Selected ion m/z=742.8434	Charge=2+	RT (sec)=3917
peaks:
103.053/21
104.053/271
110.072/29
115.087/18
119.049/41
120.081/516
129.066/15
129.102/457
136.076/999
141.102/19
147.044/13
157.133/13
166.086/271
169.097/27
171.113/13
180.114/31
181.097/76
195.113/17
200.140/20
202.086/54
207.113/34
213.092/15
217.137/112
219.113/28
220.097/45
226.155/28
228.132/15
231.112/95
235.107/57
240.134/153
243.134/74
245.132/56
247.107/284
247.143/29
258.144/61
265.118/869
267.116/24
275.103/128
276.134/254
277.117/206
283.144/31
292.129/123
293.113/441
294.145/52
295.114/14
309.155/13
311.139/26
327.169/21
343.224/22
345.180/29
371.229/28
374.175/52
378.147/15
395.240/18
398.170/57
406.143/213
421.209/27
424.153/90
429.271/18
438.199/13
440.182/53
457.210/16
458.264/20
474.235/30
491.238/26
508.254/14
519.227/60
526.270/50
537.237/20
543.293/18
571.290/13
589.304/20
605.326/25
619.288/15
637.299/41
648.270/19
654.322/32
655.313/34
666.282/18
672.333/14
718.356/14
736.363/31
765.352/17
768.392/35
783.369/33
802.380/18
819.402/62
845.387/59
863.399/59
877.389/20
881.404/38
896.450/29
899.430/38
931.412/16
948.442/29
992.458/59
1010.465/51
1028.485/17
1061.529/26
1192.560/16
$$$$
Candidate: EYMLEKSFYQF - confident
Chemical formula: C71H97N13O20S
Calculated mass: 1483.6694 Da
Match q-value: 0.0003
From protein: Exosome RNA helicase MTR4 (MTREX, P42285)
Location: 582-592
Order not fixed by the main ion series: E1-Y2, K6-S7
Marked peaks: y1 166.086 | y2 294.145 | y3 457.210 | y6 819.402 | y7 948.442 | y8 1061.529 | y9 1192.560 | b2 293.113 | b3 424.153 | b4 537.237 | b5 666.282 | b7 881.404 | b8 1028.485 | y2-H2O 276.134 | y2-NH3 277.117 | y3-NH3 440.182 | y6-NH3 802.380 | y7-NH3 931.412 | b2-H2O 275.103 | b3-H2O 406.143 | b4-H2O 519.227 | b5-H2O 648.270 | b7-H2O 863.399 | b8-H2O 1010.465 | a2 265.118 | int(SF-CO) 207.113 | int(ML-CO) 217.137 | int(SF) 235.107 | int(EK-H2O) 240.134 | int(LE) 243.134 | int(ML) 245.132 | int(EK) 258.144 | int(FY-CO) 283.144 | int(YQ) 292.129 | int(FY) 311.139 | int(LEK) 371.229 | int(MLE) 374.175 | int(SFY) 398.170 | int(LEKS) 458.264 | imm M 104.053 | imm F 120.081 | imm Y 136.076

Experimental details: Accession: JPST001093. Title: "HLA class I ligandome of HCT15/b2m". The sample was obtained from Homo sapiens. No protease was added before measurement. Instrument = Q Exactive.